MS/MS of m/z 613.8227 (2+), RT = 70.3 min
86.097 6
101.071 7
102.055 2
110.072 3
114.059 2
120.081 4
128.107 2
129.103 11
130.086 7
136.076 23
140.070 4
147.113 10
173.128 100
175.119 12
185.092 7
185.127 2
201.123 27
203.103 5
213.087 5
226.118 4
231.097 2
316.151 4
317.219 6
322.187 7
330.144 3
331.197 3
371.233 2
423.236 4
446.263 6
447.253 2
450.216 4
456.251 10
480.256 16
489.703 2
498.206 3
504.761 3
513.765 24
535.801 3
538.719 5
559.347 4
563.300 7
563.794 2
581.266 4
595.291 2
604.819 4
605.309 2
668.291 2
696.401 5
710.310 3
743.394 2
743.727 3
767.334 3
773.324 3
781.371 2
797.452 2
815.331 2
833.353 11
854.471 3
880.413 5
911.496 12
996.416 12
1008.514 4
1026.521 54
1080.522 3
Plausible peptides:
1. TVDGGTHIEGLK (confidence 99%)
Modifications: none | Mass error: +0.5 ppm | Cleavages seen: 10 of 11 | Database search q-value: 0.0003
Assigned peaks: a2 at 173.128; y10 at 1026.521; b2 at 201.123; y10^2 at 513.765; y9 at 911.496; y1-H2O at 129.103; y9^2 at 456.251; y1 at 147.113; y11^2 at 563.300; y1-NH3 at 130.086; Imm-L/I at 86.097; y4 at 446.263; y3 at 317.219; y6 at 696.401; p-H2O^2 at 604.819; b3 at 316.151; y5 at 559.347; y10-H2O at 1008.514; y8 at 854.471; Imm-H at 110.072; y10-H2O^2 at 504.761; b11 at 1080.522; y7 at 797.452; Imm-E at 102.055; p-NH3^2 at 605.309; y11^2+i at 563.794

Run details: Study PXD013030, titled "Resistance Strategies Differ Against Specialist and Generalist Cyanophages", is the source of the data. The sample: organism: Synechococcus; treatment: cyanophage infection. Digestion of the proteins employed trypsin. Instrument = Q Exactive; fragmentation = HCD.